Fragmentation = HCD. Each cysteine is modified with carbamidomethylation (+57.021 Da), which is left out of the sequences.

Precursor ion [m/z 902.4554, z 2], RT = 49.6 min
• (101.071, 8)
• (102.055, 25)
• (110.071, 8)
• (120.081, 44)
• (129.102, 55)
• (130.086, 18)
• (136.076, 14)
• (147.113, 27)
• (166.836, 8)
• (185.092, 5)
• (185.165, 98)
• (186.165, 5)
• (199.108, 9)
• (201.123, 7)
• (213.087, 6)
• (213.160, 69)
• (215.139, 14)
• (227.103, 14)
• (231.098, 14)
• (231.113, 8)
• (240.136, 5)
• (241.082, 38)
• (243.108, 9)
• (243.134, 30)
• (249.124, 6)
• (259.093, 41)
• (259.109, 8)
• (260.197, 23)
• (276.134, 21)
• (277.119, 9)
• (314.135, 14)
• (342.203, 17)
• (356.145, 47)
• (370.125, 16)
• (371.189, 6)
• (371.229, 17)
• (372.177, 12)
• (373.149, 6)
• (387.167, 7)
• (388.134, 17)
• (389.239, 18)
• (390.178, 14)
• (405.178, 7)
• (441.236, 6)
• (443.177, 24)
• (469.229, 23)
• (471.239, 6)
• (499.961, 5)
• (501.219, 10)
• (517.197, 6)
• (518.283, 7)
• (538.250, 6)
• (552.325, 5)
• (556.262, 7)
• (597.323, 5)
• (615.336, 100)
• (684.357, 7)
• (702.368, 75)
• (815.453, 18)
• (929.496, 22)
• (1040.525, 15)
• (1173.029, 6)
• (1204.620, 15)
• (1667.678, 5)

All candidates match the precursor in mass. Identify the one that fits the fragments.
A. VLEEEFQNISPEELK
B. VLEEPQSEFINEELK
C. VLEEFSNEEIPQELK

A fits best.

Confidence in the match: 0.99
Assignments:
  147.113 y1 +K
  260.197 y2 +L
  389.239 y3 +E
  518.283 y4 +E
  615.336 y5 +P
  702.368 y6 +S
  815.453 y7 +I
  929.496 y8 +N
  1204.620 y10 +FQ
  213.160 b2 +VL
  342.203 b3 +E
  129.102 y1-H2O
  130.086 y1-NH3
  371.229 y3-H2O
  597.323 y5-H2O
  684.357 y6-H2O
  1040.525 y9-NH3
  185.165 a2
  185.092 internal-SP
  199.108 internal-PE-CO
  201.123 internal-IS
  215.139 internal-LE-CO
  227.103 internal-PE
  231.098 internal-EE-CO
  241.082 internal-EE-H2O
  243.108 internal-QN
  243.134 internal-LE
  249.124 internal-EF-CO
  259.093 internal-EE
  259.109 internal-EF-H2O
  276.134 internal-FQ
  277.119 internal-EF
  314.135 internal-SPE
  356.145 internal-PEE
  370.125 internal-EEE-H2O
  372.177 internal-LEE
  387.167 internal-EFQ-H2O
  388.134 internal-EEE
  390.178 internal-FQN
  405.178 internal-EFQ
  443.177 internal-SPEE
  469.229 internal-PEEL
  501.219 internal-LEEE
  101.071 imm Q
  102.055 imm E
  120.081 imm F